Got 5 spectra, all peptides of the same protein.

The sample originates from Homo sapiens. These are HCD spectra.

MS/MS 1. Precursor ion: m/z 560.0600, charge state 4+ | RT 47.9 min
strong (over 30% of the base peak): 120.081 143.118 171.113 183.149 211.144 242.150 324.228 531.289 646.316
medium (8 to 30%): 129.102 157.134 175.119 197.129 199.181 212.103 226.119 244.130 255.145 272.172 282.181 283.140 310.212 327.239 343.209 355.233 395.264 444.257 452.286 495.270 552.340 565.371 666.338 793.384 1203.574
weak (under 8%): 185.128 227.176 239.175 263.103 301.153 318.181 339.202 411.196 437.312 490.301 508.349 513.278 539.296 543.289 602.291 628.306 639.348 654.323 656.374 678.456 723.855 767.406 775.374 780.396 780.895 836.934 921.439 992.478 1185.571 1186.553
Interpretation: AVALPLLLDKPNAQFDSTAPR (0.99)
Annotation:
imm F 120.08
a2 143.12
internal AL-CO 157.13
b2 171.11
y1 175.12
internal LP-CO 183.15
internal AL 185.13
internal LL-CO 199.18
internal LP 211.14
internal PN 212.10
internal LL 227.18
b3 242.15
internal DK 244.13
y2-NH3 255.15
internal FD 263.10
y2 272.17
internal ALP 282.18
internal PNA 283.14
internal LPL 324.23
a4 327.24
y3 343.21
b4 355.23
internal ALPL 395.26
internal PNAQ 411.20
internal LPLL 437.31
y4 444.26
b5 452.29
y5-H2O 513.28
y5 531.29
internal PLLLD 552.34
b6 565.37
y11++ 602.29
y6-H2O 628.31
y6 646.32
y12++ 666.34
b7 678.46
y13++ 723.86
y7-H2O 775.37
y14++ 780.40
y14++ isotope 780.90
y7 793.38
y15++ 836.93
y8 921.44
y9 992.48
y11-H2O 1185.57
y11-NH3 1186.55
y11 1203.57

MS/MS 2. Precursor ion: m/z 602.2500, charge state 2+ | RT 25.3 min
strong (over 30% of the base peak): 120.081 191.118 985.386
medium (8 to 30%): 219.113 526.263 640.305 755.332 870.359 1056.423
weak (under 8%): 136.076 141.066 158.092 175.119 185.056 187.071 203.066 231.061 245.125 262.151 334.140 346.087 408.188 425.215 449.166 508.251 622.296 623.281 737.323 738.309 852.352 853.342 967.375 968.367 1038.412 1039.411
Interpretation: FADDDNTYSR (0.99)
Annotation:
imm F 120.08
imm Y 136.08
y1-NH3 158.09
y1 175.12
internal AD 187.07
a2 191.12
internal DD-CO 203.07
b2 219.11
internal DD 231.06
y2-NH3 245.13
y2 262.15
b3 334.14
internal DDD 346.09
y3-NH3 408.19
y3 425.22
b4 449.17
y4-H2O 508.25
y4 526.26
y5-H2O 622.30
y5-NH3 623.28
y5 640.31
y6-H2O 737.32
y6-NH3 738.31
y6 755.33
y7-H2O 852.35
y7 870.36
y8-H2O 967.38
y8-NH3 968.37
y8 985.39
y9-H2O 1038.41
y9 1056.42

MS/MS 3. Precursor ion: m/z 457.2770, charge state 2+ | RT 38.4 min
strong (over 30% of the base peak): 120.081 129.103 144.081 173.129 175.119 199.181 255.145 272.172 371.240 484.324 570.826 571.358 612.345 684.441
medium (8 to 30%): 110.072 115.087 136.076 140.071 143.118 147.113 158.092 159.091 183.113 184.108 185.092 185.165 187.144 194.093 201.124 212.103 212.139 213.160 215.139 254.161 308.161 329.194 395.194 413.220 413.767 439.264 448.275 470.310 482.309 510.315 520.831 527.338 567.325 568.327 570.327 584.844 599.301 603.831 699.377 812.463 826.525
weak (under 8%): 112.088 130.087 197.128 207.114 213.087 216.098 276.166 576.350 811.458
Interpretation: QTLSLVPR (0.99)
Annotation:
imm R-NH3 112.09
y1-NH3 158.09
y1 175.12
b2-H2O 212.10
b2-NH3 213.09
y2-H2O 254.16
y2-NH3 255.15
y2 272.17
y3 371.24
prec-H2O++ 448.28
y4 484.32
y5 571.36
y6 684.44

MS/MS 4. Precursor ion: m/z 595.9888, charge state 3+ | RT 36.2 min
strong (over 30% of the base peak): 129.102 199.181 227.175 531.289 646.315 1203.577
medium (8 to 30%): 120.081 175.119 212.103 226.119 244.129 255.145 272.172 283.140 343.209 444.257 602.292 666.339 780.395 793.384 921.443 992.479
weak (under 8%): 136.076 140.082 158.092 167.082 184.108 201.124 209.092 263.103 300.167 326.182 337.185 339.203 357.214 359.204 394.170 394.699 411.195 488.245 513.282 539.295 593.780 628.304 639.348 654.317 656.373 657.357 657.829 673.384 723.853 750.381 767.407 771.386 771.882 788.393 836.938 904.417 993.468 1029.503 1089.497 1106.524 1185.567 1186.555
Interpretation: LLLDKPNAQFDSTAPR (0.99)
Annotation:
imm F 120.08
y1-NH3 158.09
y1 175.12
internal PN-CO 184.11
a2 199.18
internal PN 212.10
b2 227.18
internal DK 244.13
y2-NH3 255.15
internal FD 263.10
y2 272.17
internal PNA 283.14
y3-NH3 326.18
y3 343.21
internal LDK 357.21
y4 444.26
y5-H2O 513.28
y5 531.29
y11-NH3++ 593.78
y11++ 602.29
y6-H2O 628.30
y6 646.32
y12-NH3++ 657.83
y12++ 666.34
y13++ 723.85
y14-H2O++ 771.39
y14-NH3++ 771.88
y14++ 780.40
y7 793.38
y15++ 836.94
y8-NH3 904.42
y8 921.44
y9 992.48
y10-NH3 1089.50
y10 1106.52
y11-H2O 1185.57
y11-NH3 1186.56
y11 1203.58

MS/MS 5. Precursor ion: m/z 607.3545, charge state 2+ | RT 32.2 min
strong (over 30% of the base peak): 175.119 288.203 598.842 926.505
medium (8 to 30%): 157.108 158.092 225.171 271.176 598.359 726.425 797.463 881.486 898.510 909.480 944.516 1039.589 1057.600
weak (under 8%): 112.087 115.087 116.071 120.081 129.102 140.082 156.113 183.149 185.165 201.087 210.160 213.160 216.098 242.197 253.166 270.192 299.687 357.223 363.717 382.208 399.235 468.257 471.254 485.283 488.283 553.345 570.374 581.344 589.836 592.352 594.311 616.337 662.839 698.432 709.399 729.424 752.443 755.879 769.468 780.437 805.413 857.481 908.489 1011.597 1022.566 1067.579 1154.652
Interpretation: RISQLQAELR (0.99)
Annotation:
imm R-NH3 112.09
y1-H2O 157.11
y1-NH3 158.09
y1 175.12
internal AE 201.09
internal SQ 216.10
a2 242.20
b2-NH3 253.17
b2 270.19
y2-NH3 271.18
y2 288.20
b5++ 299.69
b3 357.22
b6++ 363.72
b7++ 399.24
b4-NH3 468.26
y4-NH3 471.25
b4 485.28
y4 488.28
b5-NH3 581.34
prec-NH3++ 598.84
y5 616.34
a6 698.43
b6-NH3 709.40
b6 726.43
y6 729.42
a7 769.47
b7-NH3 780.44
b7 797.46
y7 857.48
a8 898.51
b8-H2O 908.49
b8-NH3 909.48
b8 926.51
y8 944.52
a9 1011.60
b9-NH3 1022.57
b9 1039.59
y9 1057.60

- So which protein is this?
  Galactosylgalactosylxylosylprotein 3-beta-glucuronosyltransferase 3 (B3GAT3, O94766).

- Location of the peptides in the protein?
  RISQLQAELR (50-59), QTLSLVPR (98-105), FADDDNTYSR (192-201), AVALPLLLDKPNAQFDSTAPR (257-277), LLLDKPNAQFDSTAPR (262-277).

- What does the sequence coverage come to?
  49/335 residues (15%).